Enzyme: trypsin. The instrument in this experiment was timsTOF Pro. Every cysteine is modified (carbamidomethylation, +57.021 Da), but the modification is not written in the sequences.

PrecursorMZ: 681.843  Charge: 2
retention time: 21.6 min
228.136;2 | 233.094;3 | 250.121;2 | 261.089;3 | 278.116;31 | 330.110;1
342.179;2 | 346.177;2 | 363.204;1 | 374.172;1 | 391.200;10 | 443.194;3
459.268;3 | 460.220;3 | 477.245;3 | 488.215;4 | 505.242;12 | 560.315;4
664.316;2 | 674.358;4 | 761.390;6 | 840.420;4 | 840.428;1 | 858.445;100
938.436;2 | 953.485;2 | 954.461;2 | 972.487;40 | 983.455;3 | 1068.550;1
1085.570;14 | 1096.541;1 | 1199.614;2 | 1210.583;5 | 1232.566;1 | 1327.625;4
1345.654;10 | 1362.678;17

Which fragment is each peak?
y4+ 459.268
y5+ +T 560.315
y6+ +N 674.358
y7+ +S 761.390
y8+ +P 858.445
y9+ +N 972.487
y10+ +I 1085.570
y11+ +N 1199.614
b2+ +YN 278.116
b3+ +I 391.200
b4+ +N 505.242
y8-H2O+ 840.428
y10-NH3+ 1068.550
b2-NH3+ 261.089
b3-NH3+ 374.172
b4-NH3+ 488.215
a2+ 250.121
a3+ 363.204
a4+ 477.245
p+ 1362.678
int. NI 228.136
int. NIN 342.179

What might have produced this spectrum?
{"YNINPSNTGNLR": 0.99}

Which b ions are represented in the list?
b2, b3 and b4.

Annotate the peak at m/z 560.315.
m/z 560.315 is y5+: the last 5 residues (TGNLR), charge 1+.

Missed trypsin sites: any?
None were missed.

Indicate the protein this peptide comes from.
TonB-dependent receptor (CCNA_00210, A0A0H3C4Q2), residues 300 to 311.